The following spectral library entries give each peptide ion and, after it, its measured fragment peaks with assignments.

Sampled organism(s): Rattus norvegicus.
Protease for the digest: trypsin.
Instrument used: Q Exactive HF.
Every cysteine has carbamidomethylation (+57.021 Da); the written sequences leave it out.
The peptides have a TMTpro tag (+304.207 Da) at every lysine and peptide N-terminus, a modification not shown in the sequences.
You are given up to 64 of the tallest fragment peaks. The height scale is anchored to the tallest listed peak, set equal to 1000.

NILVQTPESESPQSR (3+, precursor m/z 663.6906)
[
110.071; 129
117.102; 19
120.081; 15
140.071; 16
175.119; 37 <y1>
184.108; 24
185.092; 30 <int(SP)>
199.108; 93 <int(TP)>
202.118; 19 <int(QT-CO)>
212.103; 31 <int(QT-H2O)>
213.087; 31
226.119; 33 <int(PQ)>
227.103; 73 <int(PE)>
228.134; 52 <int(VQ)>
230.113; 28 <int(QT)>
230.170; 21
233.180; 15
262.151; 15 <y2>
264.134; 18
305.214; 25 <whole tag>
313.150; 15 <int(SPQ)>
314.134; 25 <int(PES)>
323.227; 17
329.179; 18 <int(VQT)>
419.257; 235 <b1>
451.320; 29
470.235; 55 <y4-NH3>
487.262; 117 <y4>
504.346; 107 <a2>
531.335; 17
532.341; 730 <b2>
557.266; 16 <y5-NH3>
574.294; 213 <y5>
617.430; 51 <a3>
644.423; 18
645.425; 852 <b3>
703.337; 76 <y6>
716.498; 36 <a4>
744.494; 444 <b4>
761.520; 19
772.359; 16 <y7-H2O>
790.369; 391 <y7>
844.557; 18 <a5>
872.552; 139 <b5>
901.399; 62 <y8-H2O>
919.411; 205 <y8>
955.588; 18 <b6-H2O>
973.600; 52 <b6>
980.437; 23
995.602; 50
998.453; 62 <y9-H2O>
999.442; 43 <y9-NH3>
1016.464; 1000 <y9>
1073.487; 58
1099.500; 30 <y10-H2O>
1117.511; 152 <y10>
1132.660; 58
1209.549; 29
1210.535; 42
1227.551; 75 <y11-H2O>
1245.571; 68 <y11>
1326.629; 17 <y12-H2O>
1344.638; 20 <y12>
1828.057; 23
]
Confidence: 99%

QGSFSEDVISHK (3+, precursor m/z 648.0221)
[
110.071; 209 <H immonium>
120.081; 137 <F immonium>
156.077; 19
197.103; 29 <int(SH-CO)>
199.071; 27 <int(SE-H2O)>
217.082; 43 <int(SE)>
225.098; 65 <int(SH)>
230.170; 46
233.180; 33
245.077; 29 <int(ED)>
280.161; 19
305.214; 92 <whole tag>
314.098; 20 <int(SED-H2O)>
332.109; 121 <int(SED)>
353.697; 25
388.288; 81
397.212; 54
428.242; 27
433.273; 116 <b1>
444.285; 48 <y5++>
450.316; 36
451.320; 535 <y1>
479.177; 38 <int(FSED)>
490.294; 49 <b2>
515.273; 31
519.287; 20
559.315; 67 <b3-H2O>
577.326; 216 <b3>
588.378; 582 <y2>
598.884; 22
657.400; 63 <y3-H2O>
674.408; 33
675.410; 830 <y3>
696.399; 42 <a4>
706.383; 28 <b4-H2O>
724.394; 298 <b4>
755.394; 37 <y11++>
788.494; 244 <y4>
793.416; 69 <b5-H2O>
811.426; 199 <b5>
887.565; 35 <y5>
922.459; 45 <b6-H2O>
940.469; 82 <b6>
1002.591; 34 <y6>
1037.486; 73 <b7-H2O>
1055.496; 1000 <b7>
1126.570; 51 <a8>
1154.564; 333 <b8>
1218.665; 25 <y8>
1223.757; 33
1267.647; 87 <b9>
1336.670; 60 <b10-H2O>
1354.681; 51 <b10>
1365.738; 22 <y9>
1509.788; 21 <y11>
1619.787; 29
1621.784; 26
1626.806; 45
1629.812; 22
1763.900; 32
1766.916; 35
1780.912; 168
1784.922; 201
1942.049; 143 <prec>
]
Confidence: 99%